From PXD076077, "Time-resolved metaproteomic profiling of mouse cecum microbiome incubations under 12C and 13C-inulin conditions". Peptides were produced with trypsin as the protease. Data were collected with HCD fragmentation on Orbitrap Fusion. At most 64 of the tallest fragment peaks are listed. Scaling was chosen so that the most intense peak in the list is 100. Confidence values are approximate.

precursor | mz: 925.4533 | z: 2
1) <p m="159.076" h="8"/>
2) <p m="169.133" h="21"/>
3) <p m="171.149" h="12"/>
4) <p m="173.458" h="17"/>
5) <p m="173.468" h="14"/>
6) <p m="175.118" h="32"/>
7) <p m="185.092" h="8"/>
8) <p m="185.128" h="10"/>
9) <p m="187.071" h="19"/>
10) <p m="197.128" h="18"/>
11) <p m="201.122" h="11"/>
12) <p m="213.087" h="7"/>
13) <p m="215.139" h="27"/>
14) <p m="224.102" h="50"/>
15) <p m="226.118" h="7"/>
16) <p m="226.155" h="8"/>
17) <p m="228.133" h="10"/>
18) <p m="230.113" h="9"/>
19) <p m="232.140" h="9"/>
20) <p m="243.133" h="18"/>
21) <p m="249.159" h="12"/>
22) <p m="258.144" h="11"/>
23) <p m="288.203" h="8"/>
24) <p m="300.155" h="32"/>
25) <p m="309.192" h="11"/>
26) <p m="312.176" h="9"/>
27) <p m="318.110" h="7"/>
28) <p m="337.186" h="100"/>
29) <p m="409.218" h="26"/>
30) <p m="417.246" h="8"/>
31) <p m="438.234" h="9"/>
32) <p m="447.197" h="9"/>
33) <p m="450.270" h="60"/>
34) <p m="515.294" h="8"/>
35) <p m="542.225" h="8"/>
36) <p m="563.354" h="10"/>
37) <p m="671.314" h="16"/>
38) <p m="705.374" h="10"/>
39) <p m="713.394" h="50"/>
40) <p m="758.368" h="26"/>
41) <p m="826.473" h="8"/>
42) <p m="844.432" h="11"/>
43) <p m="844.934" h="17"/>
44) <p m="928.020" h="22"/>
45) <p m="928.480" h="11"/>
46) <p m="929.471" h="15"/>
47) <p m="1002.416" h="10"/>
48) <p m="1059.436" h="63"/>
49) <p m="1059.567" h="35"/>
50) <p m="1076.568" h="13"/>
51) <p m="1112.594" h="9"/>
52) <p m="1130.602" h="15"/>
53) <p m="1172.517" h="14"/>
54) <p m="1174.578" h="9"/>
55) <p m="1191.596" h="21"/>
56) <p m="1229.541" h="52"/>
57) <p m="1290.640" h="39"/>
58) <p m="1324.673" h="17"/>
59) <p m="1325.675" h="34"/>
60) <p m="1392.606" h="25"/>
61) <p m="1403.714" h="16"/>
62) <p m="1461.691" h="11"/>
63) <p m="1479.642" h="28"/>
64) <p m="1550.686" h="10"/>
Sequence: ELMDAVDSYIPTPDRK, probability 85%; alternatively something else, probability 15%
Calculated mass: 1848.8928 Da; Precursor error: -0.4 ppm; Measured neutral mass: 1848.892 Da; Specificity: one end was not made by the enzyme; Stretches of unproven order: E1-L2, M3-V6, S8-Y9, P11-T12, P13-K16
Matched peaks: 215.139 a2 | 243.133 b2 | 515.294 y4 | 542.225 b5-H2O | 713.394 y6 | 826.473 y7 | 1076.568 y9 | 1174.578 y10-NH3 | 1191.596 y10